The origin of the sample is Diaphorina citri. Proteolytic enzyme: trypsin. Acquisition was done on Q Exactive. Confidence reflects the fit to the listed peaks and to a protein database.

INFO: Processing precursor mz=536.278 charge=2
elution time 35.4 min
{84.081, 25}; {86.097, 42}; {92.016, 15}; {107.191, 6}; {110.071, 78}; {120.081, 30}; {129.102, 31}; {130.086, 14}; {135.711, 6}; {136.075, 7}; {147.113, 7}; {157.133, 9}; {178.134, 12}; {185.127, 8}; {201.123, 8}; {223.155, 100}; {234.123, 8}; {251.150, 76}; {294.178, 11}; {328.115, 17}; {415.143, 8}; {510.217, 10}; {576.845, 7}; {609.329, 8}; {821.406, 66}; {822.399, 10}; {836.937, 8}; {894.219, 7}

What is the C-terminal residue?
K (lysine).

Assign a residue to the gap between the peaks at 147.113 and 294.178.
The gap comes to 147.065. The residue that fits is phenylalanine (F), residue mass 147.068.

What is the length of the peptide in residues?
It has 9 residues.

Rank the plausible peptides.
HLPDDSLFK
Estimated confidence: very high, 98%

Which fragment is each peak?
a_2 = 223.155 | imm H = 110.071 | b_2 = 251.150 | y_7 = 821.406 | imm L/I = 86.097 | y_1-H2O = 129.102 | imm F = 120.081 | imm K-NH3 = 84.081 | int(PDD) = 328.115 | y_1-NH3 = 130.086 | y_2 = 294.178 | int(PDDS) = 415.143 | y_5 = 609.329 | int(SL) = 201.123 | y_1 = 147.113

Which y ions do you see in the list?
y1, y2, y5 and y7.

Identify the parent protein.
Citrate synthase (LOC103505689, A0A1S3CUV0), residues 367 to 375 (shared; other genes: 1).

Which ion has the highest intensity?
The ion a_2 gives the peak at m/z 223.155; it corresponds to the first 2 residues (HL), charge 1+, minus CO.

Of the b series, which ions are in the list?
b2.